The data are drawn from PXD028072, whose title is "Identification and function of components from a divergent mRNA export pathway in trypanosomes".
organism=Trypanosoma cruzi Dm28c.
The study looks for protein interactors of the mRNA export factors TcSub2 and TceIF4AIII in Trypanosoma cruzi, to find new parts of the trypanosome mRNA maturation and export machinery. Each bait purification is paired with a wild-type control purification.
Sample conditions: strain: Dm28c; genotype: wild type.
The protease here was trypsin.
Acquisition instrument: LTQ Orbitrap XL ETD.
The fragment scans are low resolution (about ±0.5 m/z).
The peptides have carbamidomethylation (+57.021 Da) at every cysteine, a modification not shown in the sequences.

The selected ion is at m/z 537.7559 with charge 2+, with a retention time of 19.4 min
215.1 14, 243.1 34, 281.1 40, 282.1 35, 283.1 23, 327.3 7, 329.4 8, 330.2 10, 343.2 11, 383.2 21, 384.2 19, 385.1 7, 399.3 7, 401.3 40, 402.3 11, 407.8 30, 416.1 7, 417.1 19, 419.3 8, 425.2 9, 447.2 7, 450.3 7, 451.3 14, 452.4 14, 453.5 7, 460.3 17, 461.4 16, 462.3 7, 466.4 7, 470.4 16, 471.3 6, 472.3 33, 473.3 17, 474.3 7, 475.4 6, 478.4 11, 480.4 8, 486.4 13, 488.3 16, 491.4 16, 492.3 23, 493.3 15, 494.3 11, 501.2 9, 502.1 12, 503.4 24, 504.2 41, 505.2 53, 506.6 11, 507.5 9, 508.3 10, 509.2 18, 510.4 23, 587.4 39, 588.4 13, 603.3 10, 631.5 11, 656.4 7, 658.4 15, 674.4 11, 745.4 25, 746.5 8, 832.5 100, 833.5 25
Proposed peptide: LESSADAPER
ID confidence: 99%
Could also be: none in contention
Modifications: none; Calculated mass: 1073.4989 Da; Precursor mass error: -1.6 ppm; Observed mass: 1073.497 Da
Peak assignments: b2 243.1 | b3 330.2 | b4-H2O 399.3 | y3 401.3 | y3+i 402.3 | a5 460.3 | b5-H2O 470.4 | y4 472.3 | b5 488.3 | y5 587.4 | y5+i 588.4 | b6 603.3 | b7-H2O 656.4 | y6 658.4 | b7 674.4 | y7 745.4 | y7+i 746.5 | y8 832.5 | y8+i 833.5